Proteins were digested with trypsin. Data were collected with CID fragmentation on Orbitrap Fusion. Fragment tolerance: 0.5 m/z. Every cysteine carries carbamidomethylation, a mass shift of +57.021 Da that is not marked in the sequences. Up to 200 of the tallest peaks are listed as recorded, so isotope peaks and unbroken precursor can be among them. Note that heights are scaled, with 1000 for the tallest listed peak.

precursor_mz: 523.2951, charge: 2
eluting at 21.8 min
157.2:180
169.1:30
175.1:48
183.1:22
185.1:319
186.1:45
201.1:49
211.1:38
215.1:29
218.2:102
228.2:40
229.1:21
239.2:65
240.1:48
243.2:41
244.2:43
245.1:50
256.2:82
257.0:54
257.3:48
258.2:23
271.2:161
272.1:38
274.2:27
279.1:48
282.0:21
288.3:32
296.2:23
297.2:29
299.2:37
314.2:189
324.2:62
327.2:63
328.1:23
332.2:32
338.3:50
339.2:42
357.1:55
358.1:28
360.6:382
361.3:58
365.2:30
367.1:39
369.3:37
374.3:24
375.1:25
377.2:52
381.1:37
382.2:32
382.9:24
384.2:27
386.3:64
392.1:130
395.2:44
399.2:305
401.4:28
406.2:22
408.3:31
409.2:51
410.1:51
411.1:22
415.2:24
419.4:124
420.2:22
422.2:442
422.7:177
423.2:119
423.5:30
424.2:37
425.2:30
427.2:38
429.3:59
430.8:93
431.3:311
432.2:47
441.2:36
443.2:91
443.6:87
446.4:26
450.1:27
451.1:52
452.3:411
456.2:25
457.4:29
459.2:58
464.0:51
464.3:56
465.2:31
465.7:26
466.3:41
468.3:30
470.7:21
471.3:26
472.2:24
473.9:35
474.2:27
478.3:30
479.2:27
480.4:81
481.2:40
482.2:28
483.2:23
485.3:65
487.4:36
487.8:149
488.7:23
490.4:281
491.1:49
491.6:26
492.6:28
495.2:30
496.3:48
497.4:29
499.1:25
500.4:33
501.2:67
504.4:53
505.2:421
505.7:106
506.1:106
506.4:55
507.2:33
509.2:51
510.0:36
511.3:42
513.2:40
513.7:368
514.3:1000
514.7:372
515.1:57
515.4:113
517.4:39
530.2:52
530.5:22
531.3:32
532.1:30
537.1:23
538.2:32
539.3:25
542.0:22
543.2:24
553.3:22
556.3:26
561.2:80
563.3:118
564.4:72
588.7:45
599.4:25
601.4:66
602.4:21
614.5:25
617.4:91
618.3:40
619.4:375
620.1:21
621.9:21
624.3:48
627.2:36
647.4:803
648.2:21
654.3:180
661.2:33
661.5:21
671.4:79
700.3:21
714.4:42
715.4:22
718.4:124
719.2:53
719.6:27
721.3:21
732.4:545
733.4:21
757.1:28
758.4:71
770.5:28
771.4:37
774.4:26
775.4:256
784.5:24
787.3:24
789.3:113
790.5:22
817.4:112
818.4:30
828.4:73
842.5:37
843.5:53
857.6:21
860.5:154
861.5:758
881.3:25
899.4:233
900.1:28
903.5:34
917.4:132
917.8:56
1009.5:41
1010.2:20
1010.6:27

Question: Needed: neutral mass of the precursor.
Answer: 1044.576 Da = 2 × (m/z − 1.00728).

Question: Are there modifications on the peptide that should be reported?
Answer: No, nothing to report.

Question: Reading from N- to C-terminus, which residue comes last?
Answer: Lysine, K.

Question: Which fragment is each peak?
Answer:
  332.2 y3 +GKK
  419.4 y4 +S
  490.4 y5 +A
  619.4 y6 +E
  732.4 y7 +L
  861.5 y8 +E
  431.3 y8^2+
  487.8 y9^2+ +L
  185.1 b2 +AL
  427.2 b4 +EL
  556.3 b5 +E
  771.4 b8 +ASG
  899.4 b9 +K
  409.2 b4-18
  157.2 a2
  314.2 b3 or y3-18
  514.3 p-18^2+
  420.2 y4 13C
  733.4 y7 13C

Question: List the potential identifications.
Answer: ALELEASGKK
Assignment confidence: 99%
Lower-ranked matches: nothing close